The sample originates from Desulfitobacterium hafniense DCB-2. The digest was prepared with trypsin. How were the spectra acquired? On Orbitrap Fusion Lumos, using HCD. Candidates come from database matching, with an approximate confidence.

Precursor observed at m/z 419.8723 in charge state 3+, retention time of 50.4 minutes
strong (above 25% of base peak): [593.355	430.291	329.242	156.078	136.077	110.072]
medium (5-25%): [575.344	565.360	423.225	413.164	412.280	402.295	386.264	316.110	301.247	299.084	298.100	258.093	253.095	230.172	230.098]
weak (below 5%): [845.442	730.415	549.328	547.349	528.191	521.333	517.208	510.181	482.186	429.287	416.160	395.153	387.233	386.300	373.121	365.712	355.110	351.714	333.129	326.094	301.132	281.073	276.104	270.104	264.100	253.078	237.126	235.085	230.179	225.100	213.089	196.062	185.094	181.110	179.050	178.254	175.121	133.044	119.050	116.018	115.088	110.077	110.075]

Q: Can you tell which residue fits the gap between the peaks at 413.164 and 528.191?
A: The step is 115.027; aspartate (D) has residue mass 115.027 and matches it.

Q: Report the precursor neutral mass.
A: 1256.595 Da, from (m/z − 1.00728) × 3.

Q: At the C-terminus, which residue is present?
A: H, histidine.

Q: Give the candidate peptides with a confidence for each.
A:
* [+229.1629]-VTYHDPC[+57.0215]H, probability 99%

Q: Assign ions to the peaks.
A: H immonium 110.072, C(cam) immonium 133.044, Y immonium 136.077, y1 156.078, internal DP-CO 185.094, internal DP 213.089, internal HD-CO 225.100, internal PC[+57.0215]-CO 230.098, intact tag 230.172, internal HD 253.095, internal PC[+57.0215] 258.093, y2-H2O 298.100, internal YH 301.132, a1 301.247, y2 316.110, b1 329.242, y5++ 333.129, b4++ 365.712, internal DPC[+57.0215] 373.121, y3-H2O 395.153, a2 402.295, b2-H2O 412.280, y3 413.164, internal YHD 416.160, b5++ 423.225, b2 430.291, y4-H2O 510.181, internal TYHD 517.208, y4 528.191, a3 565.360, b3-H2O 575.344, b3 593.355, b4 730.415, b5 845.442

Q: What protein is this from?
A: Glycolate oxidase iron-sulfur subunit (Dhaf_4517, B8FWM0), residues 314 to 321; it is shared, with other genes numbering 2.

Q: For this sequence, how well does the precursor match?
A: Error +11.1 ppm vs. calculated m/z 419.8676.